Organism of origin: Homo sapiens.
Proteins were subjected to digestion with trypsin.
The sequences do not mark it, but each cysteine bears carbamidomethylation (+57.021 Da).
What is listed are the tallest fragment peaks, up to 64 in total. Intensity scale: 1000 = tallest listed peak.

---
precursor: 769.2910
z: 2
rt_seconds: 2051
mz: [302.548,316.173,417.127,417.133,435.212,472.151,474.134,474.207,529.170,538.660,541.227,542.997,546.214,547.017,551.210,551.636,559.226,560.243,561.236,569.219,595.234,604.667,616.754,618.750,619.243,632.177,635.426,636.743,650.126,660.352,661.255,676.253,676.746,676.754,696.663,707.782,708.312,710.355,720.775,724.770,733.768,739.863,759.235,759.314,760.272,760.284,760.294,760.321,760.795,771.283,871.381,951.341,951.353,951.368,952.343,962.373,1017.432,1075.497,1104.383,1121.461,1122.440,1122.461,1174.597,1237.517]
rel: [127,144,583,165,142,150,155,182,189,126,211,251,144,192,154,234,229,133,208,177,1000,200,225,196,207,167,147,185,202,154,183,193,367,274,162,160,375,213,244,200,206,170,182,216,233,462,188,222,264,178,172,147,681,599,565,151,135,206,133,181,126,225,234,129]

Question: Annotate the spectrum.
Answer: 595.234 is y4, 708.312 is y5 +L, 951.341 is y6 +Y[Phospho], 1121.461 is y8 +GI, 561.236 is y8 2+, 618.750 is y9 2+ +D, 676.253 is y10 2+ +D, 733.768 is y11 2+ +D, 417.127 is b4, 724.770 is y11-H2O 2+, 569.219 is b6-H2O, 760.284 is precursor-H2O 2+, 529.170 is internal DGIY[Phospho], 676.754 is y10 2+ isotope, 1122.461 is y8 isotope

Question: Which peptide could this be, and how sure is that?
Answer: ADDDGIY[Phospho]LCEMR
P(correct): 99%
Alternatives: none close

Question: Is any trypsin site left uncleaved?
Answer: No missed cleavages.

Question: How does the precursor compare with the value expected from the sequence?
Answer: The error is +3.2 ppm, given a calculated m/z of 769.2886.

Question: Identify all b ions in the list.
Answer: b4.

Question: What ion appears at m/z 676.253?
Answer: The signal at m/z 676.253 corresponds to y10 2+, namely the last 10 residues (DDGIYLCEMR), charge 2+.